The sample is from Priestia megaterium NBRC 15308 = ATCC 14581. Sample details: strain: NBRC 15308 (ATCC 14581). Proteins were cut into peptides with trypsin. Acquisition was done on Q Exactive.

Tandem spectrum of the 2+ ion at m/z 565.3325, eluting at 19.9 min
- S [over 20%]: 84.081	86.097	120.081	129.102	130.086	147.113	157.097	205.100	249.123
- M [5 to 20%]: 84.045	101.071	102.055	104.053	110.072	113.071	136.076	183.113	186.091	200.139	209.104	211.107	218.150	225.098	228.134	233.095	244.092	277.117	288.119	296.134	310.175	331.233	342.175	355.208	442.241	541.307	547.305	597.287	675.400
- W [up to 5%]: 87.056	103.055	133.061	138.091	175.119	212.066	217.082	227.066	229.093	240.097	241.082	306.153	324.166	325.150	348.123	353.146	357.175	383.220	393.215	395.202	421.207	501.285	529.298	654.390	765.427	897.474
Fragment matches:
ion	m/z
y1+	147.11
y3+	331.23
y5+	547.31
y6+	675.40
b2+	228.13
b3+	342.18
y1-H2O+	129.10
y1-NH3+	130.09
y5-H2O+	529.30
b2-NH3+	211.11
b3-H2O+	324.17
b3-NH3+	325.15
a2+	200.14
int TDA	288.12
K-NH3 immonium	84.08
L/I immonium	86.10
N immonium	87.06
Proposed peptides:
1. LNNLKTDALK - very strong, 98%
Chemical formula: C49H88N14O16; Monoisotopic mass: 1128.6503 Da; Cleavages seen: 6 of 9; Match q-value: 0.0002; Protein: LysM domain protein (BG04_5496, A0A0B6A9K9); Residues: 225-234; Neutral mass: 1128.650 Da; Order not shown by the fragments: L1-N2, T6-D7, A8-L9
Looks chimeric with: TMDQIVSHAK, 2+, precursor 565.29. Ions: y2+ 218.15, b2+ 233.10, b3+ 348.12, y3+ 355.21, y4+ 442.24, y5+ 541.31, y6+ 654.39, y8+ 897.47